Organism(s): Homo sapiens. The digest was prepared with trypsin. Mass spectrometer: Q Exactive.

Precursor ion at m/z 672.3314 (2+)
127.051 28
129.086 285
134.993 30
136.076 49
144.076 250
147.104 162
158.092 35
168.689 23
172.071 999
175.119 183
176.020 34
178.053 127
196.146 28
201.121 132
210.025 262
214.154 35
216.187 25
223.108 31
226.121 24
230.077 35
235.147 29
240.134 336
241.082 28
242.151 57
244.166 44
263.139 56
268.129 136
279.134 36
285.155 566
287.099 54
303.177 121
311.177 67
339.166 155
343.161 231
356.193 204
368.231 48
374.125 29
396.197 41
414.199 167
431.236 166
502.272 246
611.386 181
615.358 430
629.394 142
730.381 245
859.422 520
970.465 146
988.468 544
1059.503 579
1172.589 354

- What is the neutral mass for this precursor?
  That works out to 1342.648 Da: (m/z − 1.00728) × 2.

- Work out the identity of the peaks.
  b1 172.071, y9 1059.503, b2 285.155, y8 988.468, y7 859.422, y5 615.358, y10 1172.589, a1 144.076, y4 502.272, y6 730.381, b3 356.193, y1 175.119, y3 431.236, b3-NH3 339.166, y8-H2O 970.465, b2-NH3 268.129, y2 303.177, y1-NH3 158.092

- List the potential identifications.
  [+43.0058]-QLAEEDLAQQR [90%]

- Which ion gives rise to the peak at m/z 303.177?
  m/z 303.177, ion y2, the last 2 residues (QR), charge 1+.

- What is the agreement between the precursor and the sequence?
  Using the theoretical m/z of 672.3311, one obtains an error of +0.4 ppm.

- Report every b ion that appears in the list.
  b1, b2 and b3.